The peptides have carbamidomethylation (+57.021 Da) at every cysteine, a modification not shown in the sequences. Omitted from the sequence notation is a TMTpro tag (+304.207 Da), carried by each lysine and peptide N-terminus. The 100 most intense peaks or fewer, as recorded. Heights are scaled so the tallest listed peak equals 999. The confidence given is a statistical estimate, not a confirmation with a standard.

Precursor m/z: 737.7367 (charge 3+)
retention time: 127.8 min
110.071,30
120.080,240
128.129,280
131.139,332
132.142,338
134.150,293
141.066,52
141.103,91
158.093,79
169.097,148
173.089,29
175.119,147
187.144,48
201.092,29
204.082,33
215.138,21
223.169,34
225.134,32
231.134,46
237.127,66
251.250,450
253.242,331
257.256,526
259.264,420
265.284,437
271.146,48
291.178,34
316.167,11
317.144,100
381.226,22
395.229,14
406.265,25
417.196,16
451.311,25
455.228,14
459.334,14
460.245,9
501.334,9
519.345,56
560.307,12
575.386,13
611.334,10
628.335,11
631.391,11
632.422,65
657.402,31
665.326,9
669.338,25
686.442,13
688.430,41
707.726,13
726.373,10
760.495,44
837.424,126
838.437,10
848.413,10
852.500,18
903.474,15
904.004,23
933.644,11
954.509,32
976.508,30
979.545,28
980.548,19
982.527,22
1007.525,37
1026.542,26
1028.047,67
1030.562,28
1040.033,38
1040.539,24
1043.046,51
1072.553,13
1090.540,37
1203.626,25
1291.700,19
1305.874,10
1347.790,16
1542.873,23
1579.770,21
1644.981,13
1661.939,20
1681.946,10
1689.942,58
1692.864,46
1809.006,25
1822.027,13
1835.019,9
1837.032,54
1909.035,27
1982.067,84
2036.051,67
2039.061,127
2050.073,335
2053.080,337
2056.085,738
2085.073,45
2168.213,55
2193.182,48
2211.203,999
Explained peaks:
- imm(F), 120.080
- reporter ion, 128.129
- reporter ion, 131.139
- reporter ion, 132.142
- reporter ion, 134.150
- y1-NH3, 158.093
- y1, 175.119
- b1, 406.265
- b2-H2O, 501.334
- b2, 519.345
- b3, 632.422
- y5, 669.338
- y12++, 726.373
- b4, 760.495
- y7, 837.424
- y15++, 903.474
- b14++, 954.509
- y8-NH3, 976.508
- y9-NH3, 1090.540
- y10-NH3, 1203.626
- y11, 1291.700
- b11, 1542.873
- y13, 1579.770
- a12, 1661.939
- b12, 1689.942
- y14, 1692.864
- a13, 1809.006
- b13, 1837.032
- precursor, 2211.203
Suggested sequence: TILQCALNRPAFFAER - 0.99
Molecular formula: C93[13C]7H160N26[15N]2O26S
Monoisotopic mass: 2210.1955 Da
Precursor error: -3.3 ppm
Intensity explained: 38%
Bond coverage: 11 of 15

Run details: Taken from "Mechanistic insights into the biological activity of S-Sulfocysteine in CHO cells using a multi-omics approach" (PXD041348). This one is from Cricetulus griseus. The sample: run type: fraction series; strain: CHO-K1 GS; material: cells; extract: tryptic peptides, high pH reversed-phase fraction; fraction: fraction 4. Enzyme used for proteolysis: trypsin. The measurements were made on timsTOF Pro.